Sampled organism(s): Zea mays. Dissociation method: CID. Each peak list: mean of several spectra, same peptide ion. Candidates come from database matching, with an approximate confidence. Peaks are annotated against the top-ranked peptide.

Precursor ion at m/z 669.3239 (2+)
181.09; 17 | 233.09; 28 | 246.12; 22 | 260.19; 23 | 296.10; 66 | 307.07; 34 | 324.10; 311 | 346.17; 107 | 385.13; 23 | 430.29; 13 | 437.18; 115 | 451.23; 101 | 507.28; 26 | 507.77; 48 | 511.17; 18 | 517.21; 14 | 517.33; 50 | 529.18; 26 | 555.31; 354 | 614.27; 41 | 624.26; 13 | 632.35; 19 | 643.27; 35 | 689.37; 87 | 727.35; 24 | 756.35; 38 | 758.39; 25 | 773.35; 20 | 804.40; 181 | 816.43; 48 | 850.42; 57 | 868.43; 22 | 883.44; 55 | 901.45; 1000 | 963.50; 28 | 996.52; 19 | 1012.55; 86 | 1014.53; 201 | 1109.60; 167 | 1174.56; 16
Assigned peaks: y2 at 260.19 | y4 at 430.29 | y5 at 517.33 | y6 at 632.35 | y7 at 689.37 | y8 at 804.40 | y9 at 901.45 | y9^2+ at 451.23 | y10 at 1014.53 | y10^2+ at 507.77 | y11 at 1174.56 | b2 at 324.10 | b3 at 437.18 | y9-H2O at 883.44 | y10-H2O at 996.52 | a2 at 296.10 | PN[+0.9840]GD internal at 385.13 | PN[+0.9840]GDSG internal at 529.18
ID: YC[+57.0215]LPN[+0.9840]GDSGIIK
Estimated probability: 0.99
PTMs: carbamidomethylation on C2 and deamidation on N5
Calculated mass: 1336.6333 Da
Explained intensity: 66%
Stretches of unproven order: G9-I10, I11-K12